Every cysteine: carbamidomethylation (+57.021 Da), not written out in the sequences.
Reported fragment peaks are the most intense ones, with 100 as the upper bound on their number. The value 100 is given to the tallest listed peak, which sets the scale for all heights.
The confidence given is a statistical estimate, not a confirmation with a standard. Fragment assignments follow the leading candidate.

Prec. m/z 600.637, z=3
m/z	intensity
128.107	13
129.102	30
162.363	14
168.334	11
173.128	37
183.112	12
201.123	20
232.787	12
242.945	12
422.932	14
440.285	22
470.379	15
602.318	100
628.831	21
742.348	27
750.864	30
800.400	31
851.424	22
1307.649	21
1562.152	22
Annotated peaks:
y_4 440.285
y_11++ 628.831
y_13++ 750.864
y_14++ 800.400
b_2 201.123
y_1-H2O 129.102
y_13-NH3++ 742.348
b_2-H2O 183.112
a_2 173.128
Best hit: VTVEDGNCTVERPPVK, probable
PTMs: only the fixed ones
Calculated monoisotopic mass: 1798.8883 Da
Explained intensity: 47%
Bonds covered: 4 of 15
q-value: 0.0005
Residues the ladder does not order: V1-T2, E4-D5, G6-R12, P13-K16

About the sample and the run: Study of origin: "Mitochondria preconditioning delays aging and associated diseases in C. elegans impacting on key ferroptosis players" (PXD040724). Sample species: Caenorhabditis elegans. The study asks whether mild iron depletion, through frataxin silencing or the iron chelator bipyridine, protects C. elegans against hypoxia-, age- and proteotoxicity-induced neuromuscular decline, possibly by counteracting ferroptosis. Proteomics of worm lysates was used to examine the mechanism. The proteins were cleaved with trypsin. Mass spectrometer used: Q Exactive.